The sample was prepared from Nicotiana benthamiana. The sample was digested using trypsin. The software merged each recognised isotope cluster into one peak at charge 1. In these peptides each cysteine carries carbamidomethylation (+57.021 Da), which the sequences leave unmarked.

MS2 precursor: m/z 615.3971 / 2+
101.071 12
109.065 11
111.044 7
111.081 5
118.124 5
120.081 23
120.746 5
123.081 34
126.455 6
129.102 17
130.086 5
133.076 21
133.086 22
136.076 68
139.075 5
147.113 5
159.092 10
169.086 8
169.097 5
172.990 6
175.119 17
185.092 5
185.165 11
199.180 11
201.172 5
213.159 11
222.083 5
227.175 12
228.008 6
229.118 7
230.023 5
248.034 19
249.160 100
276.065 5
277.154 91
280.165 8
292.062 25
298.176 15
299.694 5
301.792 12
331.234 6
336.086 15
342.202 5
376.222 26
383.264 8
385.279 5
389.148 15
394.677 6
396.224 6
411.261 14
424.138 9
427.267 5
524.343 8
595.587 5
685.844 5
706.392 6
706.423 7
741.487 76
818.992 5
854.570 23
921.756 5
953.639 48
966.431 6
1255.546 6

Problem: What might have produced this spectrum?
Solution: YIVLPSLIIAK
Confidence: almost certain, 99%
Alternatives: none in contention

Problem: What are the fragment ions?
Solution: 249.16 (a2), 277.15 (b2), 741.49 (y7), 136.08 (imm Y), 953.64 (y9), 376.22 (b3), 854.57 (y8), 129.10 (y1-H2O), 298.18 (internal LPS), 411.26 (internal LPSL), 227.18 (internal LI), 213.16 (internal IV), 199.18 (internal LI-CO), 185.17 (internal IV-CO), 524.34 (internal PSLII), 280.17 (internal LPS-H2O), 331.23 (y3), 147.11 (y1), 185.09 (internal PS), 130.09 (y1-NH3)

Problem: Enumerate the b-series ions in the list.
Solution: b2 and b3.

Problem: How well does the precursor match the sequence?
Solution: Calculation gives m/z 615.3970, hence an error of +0.1 ppm.